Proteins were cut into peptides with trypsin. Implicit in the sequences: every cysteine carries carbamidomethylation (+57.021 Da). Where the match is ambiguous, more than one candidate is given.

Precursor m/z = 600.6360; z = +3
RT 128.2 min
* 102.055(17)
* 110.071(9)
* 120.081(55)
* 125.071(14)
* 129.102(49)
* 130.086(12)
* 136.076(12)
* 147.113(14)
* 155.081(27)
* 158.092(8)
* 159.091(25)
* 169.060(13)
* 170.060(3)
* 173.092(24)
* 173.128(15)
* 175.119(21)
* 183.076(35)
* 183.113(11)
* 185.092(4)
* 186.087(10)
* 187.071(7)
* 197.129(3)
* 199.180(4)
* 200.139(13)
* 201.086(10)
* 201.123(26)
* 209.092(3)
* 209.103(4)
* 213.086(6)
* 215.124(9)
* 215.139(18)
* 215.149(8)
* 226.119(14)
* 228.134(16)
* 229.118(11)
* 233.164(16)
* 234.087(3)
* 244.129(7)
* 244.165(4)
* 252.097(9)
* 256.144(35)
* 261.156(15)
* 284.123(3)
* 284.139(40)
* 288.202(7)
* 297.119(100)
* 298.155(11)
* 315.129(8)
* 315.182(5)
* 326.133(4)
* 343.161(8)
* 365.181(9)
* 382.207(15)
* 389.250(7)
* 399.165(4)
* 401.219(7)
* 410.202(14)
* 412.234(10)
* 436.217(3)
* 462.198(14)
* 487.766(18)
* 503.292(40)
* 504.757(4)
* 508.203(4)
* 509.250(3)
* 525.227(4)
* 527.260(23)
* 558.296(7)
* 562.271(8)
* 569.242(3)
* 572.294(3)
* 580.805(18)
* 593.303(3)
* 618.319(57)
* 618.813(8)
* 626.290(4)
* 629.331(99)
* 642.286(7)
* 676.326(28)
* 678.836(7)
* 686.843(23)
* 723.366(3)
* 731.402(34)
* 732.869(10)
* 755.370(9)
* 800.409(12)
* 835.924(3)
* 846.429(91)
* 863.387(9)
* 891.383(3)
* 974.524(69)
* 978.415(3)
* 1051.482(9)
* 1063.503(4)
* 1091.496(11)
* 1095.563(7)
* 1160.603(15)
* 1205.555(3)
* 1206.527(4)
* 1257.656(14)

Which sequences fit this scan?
{"EANLDPWKDIDNTLR": 0.99}

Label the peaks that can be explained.
a1 102.055, y1-17 158.092, W immonium 159.091, a2 173.092, y1 175.119, b2-18 183.076, internal-DP-28 185.092, internal-AN 186.087, internal-TL-18 197.129, internal-NL-28 200.139, b2 201.086, internal-LD-28 201.123, internal-DP 213.086, internal-TL 215.139, internal-NL 228.134, internal-LD 229.118, internal-KD 244.129, internal-PW-28 256.144, internal-PW 284.139, y2 288.202, b3-18 297.119, b3 315.129, internal-WK 315.182, internal-NLD 343.161, y3 389.250, internal-DPW 399.165, b4-18 410.202, internal-PWK 412.234, y8^2+ 487.766, y4 503.292, b5-18 525.227, internal-DPWK 527.260, y9-17^2+ 572.294, y9^2+ 580.805, y5 618.319, y10^2+ 629.331, y11^2+ 686.843, y6 731.402, internal-PWKDID 755.370, y13^2+ 800.409, y14^2+ 835.924, y7 846.429, y8 974.524, b9-18 1051.482, y9 1160.603, y10 1257.656

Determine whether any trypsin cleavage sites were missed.
No cut occurred after K8, so the count is 1.